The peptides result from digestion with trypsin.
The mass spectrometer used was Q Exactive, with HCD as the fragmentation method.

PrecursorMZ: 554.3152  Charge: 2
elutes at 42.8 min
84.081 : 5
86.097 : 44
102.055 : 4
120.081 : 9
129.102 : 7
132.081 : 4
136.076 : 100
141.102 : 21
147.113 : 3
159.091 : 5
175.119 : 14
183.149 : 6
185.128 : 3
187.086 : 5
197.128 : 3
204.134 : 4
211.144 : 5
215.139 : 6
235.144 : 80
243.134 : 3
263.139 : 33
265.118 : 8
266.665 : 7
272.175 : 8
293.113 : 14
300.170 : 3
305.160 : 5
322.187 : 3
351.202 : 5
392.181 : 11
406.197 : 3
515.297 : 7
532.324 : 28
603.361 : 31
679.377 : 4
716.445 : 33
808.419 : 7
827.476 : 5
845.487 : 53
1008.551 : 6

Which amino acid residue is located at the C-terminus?
R (arginine).

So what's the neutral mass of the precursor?
1106.616 Da, i.e. (m/z − 1.00728) × 2.

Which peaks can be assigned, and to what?
175.119,y1 +R
322.187,y2 +F
532.324,y4 +PI
266.665,y4(2+)
603.361,y5 +A
716.445,y6 +I
845.487,y7 +E
1008.551,y8 +Y
263.139,b2 +VY
392.181,b3 +E
305.160,y2-17
515.297,y4-17
827.476,y7-18
235.144,a2
183.149,PI-28 internal
185.128,IA internal
211.144,PI internal
215.139,EI-28 internal
243.134,EI internal
265.118,YE-28 internal
293.113,YE internal
406.197,YEI internal
86.097,imm L/I
102.055,imm E
120.081,imm F
136.076,imm Y

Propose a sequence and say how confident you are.
* VYEIAPIFR	secure, 99%

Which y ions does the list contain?
y1, y2, y4, y5, y6, y7 and y8.